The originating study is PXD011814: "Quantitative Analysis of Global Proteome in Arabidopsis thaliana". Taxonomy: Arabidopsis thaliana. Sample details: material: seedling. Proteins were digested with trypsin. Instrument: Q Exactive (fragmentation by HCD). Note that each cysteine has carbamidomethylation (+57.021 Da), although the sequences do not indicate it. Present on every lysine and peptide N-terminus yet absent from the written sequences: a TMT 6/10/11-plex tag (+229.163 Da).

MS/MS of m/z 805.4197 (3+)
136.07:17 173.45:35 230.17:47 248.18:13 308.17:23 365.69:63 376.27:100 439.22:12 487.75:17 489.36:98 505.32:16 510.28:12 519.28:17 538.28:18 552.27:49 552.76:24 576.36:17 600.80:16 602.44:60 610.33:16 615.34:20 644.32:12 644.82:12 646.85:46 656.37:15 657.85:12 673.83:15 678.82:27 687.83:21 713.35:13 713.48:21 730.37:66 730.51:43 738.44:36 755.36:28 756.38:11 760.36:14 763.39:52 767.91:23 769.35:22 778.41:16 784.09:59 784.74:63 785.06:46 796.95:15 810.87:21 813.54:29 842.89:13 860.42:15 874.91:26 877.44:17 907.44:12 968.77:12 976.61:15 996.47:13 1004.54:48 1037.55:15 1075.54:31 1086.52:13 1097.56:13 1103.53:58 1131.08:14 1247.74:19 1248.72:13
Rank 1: RNDDFPEPSSYM(+15.99)QLLK
How sure: 99%
Chemical formula: C101[13C]8H170N24[15N]2O33S; Calculated mass: 2413.2353 Da; Precursor mass error: +0.8 ppm; Cleavages seen: 13 of 15; Neutral mass: 2413.237 Da; Stretches of unproven order: R1-D3
Identified fragments: 136.07 is imm. Y, 230.17 is tag ion, 308.17 is b(3)^2+, 365.69 is b(4)^2+, 376.27 is y(1), 439.22 is b(5)^2+, 487.75 is b(6)^2+, 489.36 is y(2), 552.27 is b(7)^2+, 600.80 is b(8)^2+, 602.44 is y(3), 615.34 is b(3), 644.32 is b(9)^2+, 644.82 is b(9)^2+ M+1, 656.37 is y(9)^2+, 678.82 is b(10)-H2O^2+, 687.83 is b(10)^2+, 713.35 is b(4)-NH3, 713.48 is y(4)-NH3, 730.37 is b(4), 730.51 is y(4), 760.36 is b(11)-H2O^2+, 769.35 is b(11)^2+, 784.09 is p-CH4SO^3+, 813.54 is y(5)-CH4SO, 842.89 is b(12)^2+, 860.42 is b(5)-NH3, 877.44 is b(5), 976.61 is y(6)-CH4SO, 1075.54 is a(7), 1086.52 is b(7)-NH3, 1103.53 is b(7)